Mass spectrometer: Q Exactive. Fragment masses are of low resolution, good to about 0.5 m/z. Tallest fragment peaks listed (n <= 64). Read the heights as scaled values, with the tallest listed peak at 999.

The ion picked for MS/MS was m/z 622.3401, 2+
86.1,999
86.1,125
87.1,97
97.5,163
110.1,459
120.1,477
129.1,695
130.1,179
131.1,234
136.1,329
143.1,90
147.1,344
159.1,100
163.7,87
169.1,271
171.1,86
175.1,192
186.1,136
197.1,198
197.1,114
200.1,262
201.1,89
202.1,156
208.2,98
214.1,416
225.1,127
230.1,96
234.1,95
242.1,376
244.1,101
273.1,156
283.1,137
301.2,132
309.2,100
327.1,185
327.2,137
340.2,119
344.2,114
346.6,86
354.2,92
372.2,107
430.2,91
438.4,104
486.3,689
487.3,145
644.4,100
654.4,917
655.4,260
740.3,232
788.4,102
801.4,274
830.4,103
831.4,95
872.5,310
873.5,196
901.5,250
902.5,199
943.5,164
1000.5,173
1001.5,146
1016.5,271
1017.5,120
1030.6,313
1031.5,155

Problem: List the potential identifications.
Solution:
- [+42.0106]-SLPM[+15.9949]KEQKPK (confidence 99%)

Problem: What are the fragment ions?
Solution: 86.1 = immonium L/I | 129.1 = y1-H2O | 147.1 = y1 | 225.1 = b2-H2O | 244.1 = y2 | 340.2 = b3 | 354.2 = y3-H2O | 372.2 = y3 | 872.5 = b7 | 873.5 = b7 iso1 | 1000.5 = b8

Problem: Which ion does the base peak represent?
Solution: The identity of the m/z 86.1 peak is immonium L/I: the immonium ion of leucine or isoleucine.